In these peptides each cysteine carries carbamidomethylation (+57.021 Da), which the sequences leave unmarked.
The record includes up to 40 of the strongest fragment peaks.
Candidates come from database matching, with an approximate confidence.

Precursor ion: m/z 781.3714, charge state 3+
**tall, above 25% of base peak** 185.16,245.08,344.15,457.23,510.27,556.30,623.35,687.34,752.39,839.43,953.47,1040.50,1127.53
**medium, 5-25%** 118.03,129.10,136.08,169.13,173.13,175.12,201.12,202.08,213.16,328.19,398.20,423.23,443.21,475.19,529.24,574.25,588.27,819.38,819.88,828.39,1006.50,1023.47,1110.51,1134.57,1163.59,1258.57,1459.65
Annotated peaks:
175.12 → y1 +R
423.23 → y3 +FT
510.27 → y4 +S
623.35 → y5 +I
752.39 → y6 +E
839.43 → y7 +S
953.47 → y8 +N
1040.50 → y9 +S
1127.53 → y10 +S
1258.57 → y11 +M
1459.65 → y13 +SN
828.39 → y15^2 +PV
213.16 → b2 +VI
328.19 → b3 +D
457.23 → b4 +E
556.30 → b5 +V
687.34 → b6 +M
1023.47 → y9-NH3
1110.51 → y10-NH3
819.38 → y15-H2O^2
819.88 → y15-NH3^2
185.16 → a2
173.13 → int(IS-CO)
201.12 → int(IS)
202.08 → int(SN)
245.08 → int(DE)
344.15 → int(DEV)
398.20 → int(PVSN)
475.19 → int(DEVM)
529.24 → int(PVSNM)
Proposed sequence: VIDEVMPVSNMSSNSEISFTR
Assignment confidence: very high
Modified residues: none; Chemical formula: C98H160N26O36S2; Calculated monoisotopic mass: 2341.0930 Da; Mass error: -0.3 ppm; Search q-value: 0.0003; Taxon: Saccharomyces cerevisiae; Measured neutral mass: 2341.092 Da; Order not fixed by the main ion series: V1-I2, P7-V8, S9-N10, F19-T20

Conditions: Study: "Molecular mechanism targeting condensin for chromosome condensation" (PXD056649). organism=Saccharomyces cerevisiae. The sample: material: recombinant full-length Sgo1 with condensin holo-complex; treatment: BS3 crosslinking; extract: gel band, GluC then trypsin digest. The peptides result from digestion with trypsin. The peptides were measured on Orbitrap Fusion Lumos.